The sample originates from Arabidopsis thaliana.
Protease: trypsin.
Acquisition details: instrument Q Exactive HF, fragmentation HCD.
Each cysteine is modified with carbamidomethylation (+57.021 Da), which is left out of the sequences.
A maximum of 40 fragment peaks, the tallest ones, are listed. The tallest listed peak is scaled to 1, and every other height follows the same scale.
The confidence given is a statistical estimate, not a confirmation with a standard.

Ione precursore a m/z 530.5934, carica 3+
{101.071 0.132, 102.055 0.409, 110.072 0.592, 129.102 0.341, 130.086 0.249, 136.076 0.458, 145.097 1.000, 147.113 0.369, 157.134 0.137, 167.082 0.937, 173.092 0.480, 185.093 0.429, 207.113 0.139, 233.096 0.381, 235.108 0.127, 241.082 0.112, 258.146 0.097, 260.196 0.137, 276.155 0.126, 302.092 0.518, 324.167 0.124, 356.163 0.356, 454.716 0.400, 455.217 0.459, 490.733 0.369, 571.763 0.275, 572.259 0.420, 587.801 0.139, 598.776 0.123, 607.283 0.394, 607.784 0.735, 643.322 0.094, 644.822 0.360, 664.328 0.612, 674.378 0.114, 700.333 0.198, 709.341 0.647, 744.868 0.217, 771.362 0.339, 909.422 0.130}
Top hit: TAENGGEEKDELGLK, 99%
Modifications: none | Formula: C65H108N18O28 | Explained intensity: 34% | Cleavages seen: 7 of 14 | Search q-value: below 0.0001 | Observed mass: 1588.758 Da | Stretches of unproven order: G5-K9, D10-G13
Fragment annotation: 102.055: imm E, 129.102: y_1-H2O, 130.086: y_1-NH3, 145.097: a_2, 147.113: y_1, 173.092: b_2, 260.196: y_2, 587.801: y_11^2, 644.822: y_12^2, 674.378: y_6, 700.333: y_13-H2O^2, 709.341: y_13^2, 744.868: y_14^2